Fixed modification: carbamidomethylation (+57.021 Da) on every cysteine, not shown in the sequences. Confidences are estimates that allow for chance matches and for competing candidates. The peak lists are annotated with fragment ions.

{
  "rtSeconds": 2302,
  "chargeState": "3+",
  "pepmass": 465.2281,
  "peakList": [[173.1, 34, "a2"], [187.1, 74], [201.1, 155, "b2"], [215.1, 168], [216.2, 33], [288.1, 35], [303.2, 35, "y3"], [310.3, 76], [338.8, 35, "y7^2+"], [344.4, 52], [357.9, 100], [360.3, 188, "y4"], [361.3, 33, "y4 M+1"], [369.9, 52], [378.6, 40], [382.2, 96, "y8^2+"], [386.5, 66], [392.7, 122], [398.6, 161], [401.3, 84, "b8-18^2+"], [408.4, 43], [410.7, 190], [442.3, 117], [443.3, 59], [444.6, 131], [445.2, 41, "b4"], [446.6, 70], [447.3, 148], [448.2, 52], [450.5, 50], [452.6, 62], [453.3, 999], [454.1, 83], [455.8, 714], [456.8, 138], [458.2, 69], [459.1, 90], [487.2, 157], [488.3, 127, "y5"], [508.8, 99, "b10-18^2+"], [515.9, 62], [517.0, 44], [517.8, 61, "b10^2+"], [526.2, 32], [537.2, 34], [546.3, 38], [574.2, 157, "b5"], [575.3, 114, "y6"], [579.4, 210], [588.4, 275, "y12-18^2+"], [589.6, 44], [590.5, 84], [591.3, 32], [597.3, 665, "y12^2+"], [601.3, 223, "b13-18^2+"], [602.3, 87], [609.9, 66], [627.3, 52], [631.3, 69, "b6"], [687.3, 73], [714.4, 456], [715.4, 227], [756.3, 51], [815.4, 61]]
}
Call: VTPFEGSTSQGGAR
Match confidence: 99%
Calculated monoisotopic mass: 1392.6634 Da | Precursor mass error: -0.6 ppm | Explained intensity: 30% | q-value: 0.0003 | Neutral mass: 1392.662 Da | Stretches of unproven order: V1-T2, P3-F4, G12-R14

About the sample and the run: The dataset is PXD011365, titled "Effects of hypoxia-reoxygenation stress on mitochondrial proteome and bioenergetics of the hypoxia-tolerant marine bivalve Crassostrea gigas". This sample is of Magallana gigas origin. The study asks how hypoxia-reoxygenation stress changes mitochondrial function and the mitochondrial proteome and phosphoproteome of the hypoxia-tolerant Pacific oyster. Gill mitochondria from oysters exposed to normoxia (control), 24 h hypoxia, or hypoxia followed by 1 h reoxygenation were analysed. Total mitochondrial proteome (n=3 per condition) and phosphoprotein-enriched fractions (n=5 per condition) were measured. Conditions of this sample: material: gill mitochondria; extract: phosphoprotein-enriched mitochondrial proteins. For digestion, trypsin was used. Fragmentation | CID. Fragment masses are of low resolution, good to about 0.5 m/z.